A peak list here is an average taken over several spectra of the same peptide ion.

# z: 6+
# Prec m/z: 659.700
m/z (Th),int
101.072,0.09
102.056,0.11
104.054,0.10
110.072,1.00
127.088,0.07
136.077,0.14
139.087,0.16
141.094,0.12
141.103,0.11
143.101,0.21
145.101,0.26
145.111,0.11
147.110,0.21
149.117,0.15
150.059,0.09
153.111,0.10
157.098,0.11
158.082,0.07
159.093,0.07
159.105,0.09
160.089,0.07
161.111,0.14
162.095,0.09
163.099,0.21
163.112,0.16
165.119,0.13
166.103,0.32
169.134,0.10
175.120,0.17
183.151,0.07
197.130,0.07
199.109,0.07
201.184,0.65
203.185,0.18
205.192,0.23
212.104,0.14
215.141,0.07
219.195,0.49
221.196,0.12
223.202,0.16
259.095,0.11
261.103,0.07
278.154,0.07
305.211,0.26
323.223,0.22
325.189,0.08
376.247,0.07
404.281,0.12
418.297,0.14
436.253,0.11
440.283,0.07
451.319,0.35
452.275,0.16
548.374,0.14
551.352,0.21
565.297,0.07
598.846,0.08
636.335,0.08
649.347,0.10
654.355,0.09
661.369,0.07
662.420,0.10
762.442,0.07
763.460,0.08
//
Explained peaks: 451.319 is y1; 436.253 is b1; 565.297 is b2; 636.335 is b3; 598.846 is b6(2+); 101.072 is immonium Q; 102.056 is immonium E; 104.054 is immonium M; 110.072 is immonium H; 159.093 is immonium W; 305.211 is cleaved tag
ID: [+304.2054]-MEAAGK[+304.2054]PTDK[+304.2054]PNLVC[+57.0215]GPVQIC[+57.0215]WHK[+304.2054]
Estimated confidence: weak, 60%

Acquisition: The origin of the sample is Escherichia coli. Fragmented by HCD.